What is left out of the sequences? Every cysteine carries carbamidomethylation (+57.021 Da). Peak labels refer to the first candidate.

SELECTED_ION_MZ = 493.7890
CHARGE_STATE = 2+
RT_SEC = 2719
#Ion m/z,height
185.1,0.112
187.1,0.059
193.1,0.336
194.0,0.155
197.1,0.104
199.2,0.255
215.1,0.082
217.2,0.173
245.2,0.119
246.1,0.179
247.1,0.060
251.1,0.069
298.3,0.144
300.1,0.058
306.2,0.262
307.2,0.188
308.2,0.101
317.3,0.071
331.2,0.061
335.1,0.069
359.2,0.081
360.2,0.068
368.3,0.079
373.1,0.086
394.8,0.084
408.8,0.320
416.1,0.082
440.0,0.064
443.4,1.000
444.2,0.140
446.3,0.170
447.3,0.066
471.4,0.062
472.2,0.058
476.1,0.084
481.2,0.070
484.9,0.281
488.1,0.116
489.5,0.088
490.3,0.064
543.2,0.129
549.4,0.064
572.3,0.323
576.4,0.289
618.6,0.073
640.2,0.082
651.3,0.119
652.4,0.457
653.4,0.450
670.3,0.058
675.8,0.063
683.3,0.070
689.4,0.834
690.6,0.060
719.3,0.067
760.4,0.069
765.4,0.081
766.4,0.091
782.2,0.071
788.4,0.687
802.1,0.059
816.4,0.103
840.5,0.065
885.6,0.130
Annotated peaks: 246.1 y(2), 317.3 y(3), 576.4 y(5), 689.4 y(6), 788.4 y(7), 394.8 y(7)++, 885.6 y(8), 443.4 y(8)++, 199.2 b(2), 298.3 b(3), 670.3 b(6), 840.5 b(8), 652.4 b(6)-H2O, 484.9 precursor-H2O++
Interpretation: TPVLCVAVK, 0.99
Molecular formula: C44H79N11O12S
Monoisotopic mass: 985.5630 Da
Error: +0.4 ppm
Backbone bonds with an ion: 7 of 8
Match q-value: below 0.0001
Order taken from the database: C5-V6

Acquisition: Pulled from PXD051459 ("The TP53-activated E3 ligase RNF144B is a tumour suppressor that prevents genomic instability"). Sample from Mus musculus. Sample details: material: oncogene-expressing (E1A, HRas G12V) mouse embryonic fibroblasts; genotype: Rnf144b knockdown (shRNA); medium: DMEM with 10% FBS. The proteins were cleaved with trypsin. The fragmentation method was HCD, and the measurements were made on Orbitrap Eclipse. Fragment m/z values are accurate only to about 0.5.